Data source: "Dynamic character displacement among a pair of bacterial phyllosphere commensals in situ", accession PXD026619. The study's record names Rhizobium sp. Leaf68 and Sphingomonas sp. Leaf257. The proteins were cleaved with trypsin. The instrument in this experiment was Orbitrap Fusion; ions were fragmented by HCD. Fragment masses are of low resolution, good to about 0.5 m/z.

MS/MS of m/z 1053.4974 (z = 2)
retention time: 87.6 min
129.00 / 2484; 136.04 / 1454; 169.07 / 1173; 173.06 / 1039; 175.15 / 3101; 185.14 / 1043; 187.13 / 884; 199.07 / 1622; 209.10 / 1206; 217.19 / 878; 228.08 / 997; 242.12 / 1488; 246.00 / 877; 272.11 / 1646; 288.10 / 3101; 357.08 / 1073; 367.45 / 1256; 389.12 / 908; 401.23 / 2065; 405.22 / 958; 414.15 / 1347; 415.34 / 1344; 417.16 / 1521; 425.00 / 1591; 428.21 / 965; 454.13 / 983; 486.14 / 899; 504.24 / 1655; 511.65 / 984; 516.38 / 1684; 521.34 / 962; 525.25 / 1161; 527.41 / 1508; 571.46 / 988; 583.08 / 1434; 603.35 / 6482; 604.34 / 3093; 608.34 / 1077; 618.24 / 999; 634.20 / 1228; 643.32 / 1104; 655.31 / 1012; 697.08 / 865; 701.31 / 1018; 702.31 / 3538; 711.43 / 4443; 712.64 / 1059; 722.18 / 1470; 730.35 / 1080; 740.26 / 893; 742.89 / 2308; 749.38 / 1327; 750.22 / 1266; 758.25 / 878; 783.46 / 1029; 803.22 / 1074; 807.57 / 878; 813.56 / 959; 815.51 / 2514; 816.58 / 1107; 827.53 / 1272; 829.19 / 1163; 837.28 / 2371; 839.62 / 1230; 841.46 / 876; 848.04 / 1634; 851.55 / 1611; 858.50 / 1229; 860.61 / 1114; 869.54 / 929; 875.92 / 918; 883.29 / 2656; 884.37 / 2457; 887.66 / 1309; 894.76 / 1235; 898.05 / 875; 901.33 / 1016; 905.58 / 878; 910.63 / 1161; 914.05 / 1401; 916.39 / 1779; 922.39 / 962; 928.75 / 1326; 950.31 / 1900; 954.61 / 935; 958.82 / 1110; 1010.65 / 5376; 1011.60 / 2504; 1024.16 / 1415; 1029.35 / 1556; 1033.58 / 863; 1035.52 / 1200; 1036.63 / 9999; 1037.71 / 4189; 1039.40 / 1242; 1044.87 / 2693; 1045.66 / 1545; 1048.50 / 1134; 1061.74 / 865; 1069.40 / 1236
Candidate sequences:
1. TADESGDDGTNDLLVSDIIR | 0.99
Monoisotopic mass: 2104.9760 Da
Mass error: +2.0 ppm
Cleavages seen: 10 of 19
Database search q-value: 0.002
Neutral mass: 2104.980 Da
Residues whose order the peaks leave open: T1-A2, D3-E4, G6-D12
Marked peaks:
603.35,y5
702.31,y6
175.15,y1
288.10,y2 or b3
604.34,y5 13C
815.51,y7
401.23,y3
516.38,y4
504.24,b5
417.16,b4
928.75,y8
816.58,y7 13C
173.06,b2
389.12,a4
486.14,b5-H2O